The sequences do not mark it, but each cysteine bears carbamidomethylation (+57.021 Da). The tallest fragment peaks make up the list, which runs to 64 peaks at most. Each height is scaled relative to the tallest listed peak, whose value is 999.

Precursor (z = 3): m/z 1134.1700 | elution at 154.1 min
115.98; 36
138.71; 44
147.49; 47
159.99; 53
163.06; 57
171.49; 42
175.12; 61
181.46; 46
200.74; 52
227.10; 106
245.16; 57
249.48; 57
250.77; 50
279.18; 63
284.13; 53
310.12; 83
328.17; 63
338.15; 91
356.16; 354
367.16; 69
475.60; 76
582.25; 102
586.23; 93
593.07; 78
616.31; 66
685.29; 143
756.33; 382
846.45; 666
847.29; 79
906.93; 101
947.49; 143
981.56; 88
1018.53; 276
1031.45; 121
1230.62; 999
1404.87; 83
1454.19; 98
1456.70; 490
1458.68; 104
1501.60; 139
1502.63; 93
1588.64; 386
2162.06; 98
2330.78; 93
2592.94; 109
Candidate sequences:
1) DHGFEVASTSPEDESPGSNPEPDATPFQEGLR selected as M+1 [75%]
2) DHGFEVASTSPEDESPGSN[Deamidated]PEPDATPFQEGLR [15%]
The extra dalton could be deamidation or an isotope peak.
From protein: Caspase-9 (CASP9, P55211)
Observed mass: 3399.488 Da (M+1 peak)
Assigned peaks, taking the likeliest candidate:
115.98; 36 ?
138.71; 44 ?
147.49; 47 ?
159.99; 53 ?
163.06; 57 ?
171.49; 42 ?
175.12; 61 y1
181.46; 46 ?
200.74; 52 ?
227.10; 106 int. PE
245.16; 57 ?
249.48; 57 ?
250.77; 50 ?
279.18; 63 ?
284.13; 53 int. PDA
310.12; 83 b3
328.17; 63 ?
338.15; 91 ?
356.16; 354 int. PGSN
367.16; 69 ?
475.60; 76 ?
582.25; 102 ?
586.23; 93 b5
593.07; 78 ?
616.31; 66 ?
685.29; 143 b6
756.33; 382 b7
846.45; 666 y7
847.29; 79 ?
906.93; 101 ?
947.49; 143 y8
981.56; 88 ?
1018.53; 276 y9
1031.45; 121 b10
1230.62; 999 y11
1404.87; 83 ?
1454.19; 98 ?
1456.70; 490 y13
1458.68; 104 ?
1501.60; 139 b14
1502.63; 93 ?
1588.64; 386 b15
2162.06; 98 ?
2330.78; 93 ?
2592.94; 109 ?

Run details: The sample was taken from Homo sapiens. Sample details: strain: HEK293T; material: cells; method: Q Exactive, data-dependent MS/MS. Protein digestion was performed with trypsin. The method of fragmentation was HCD.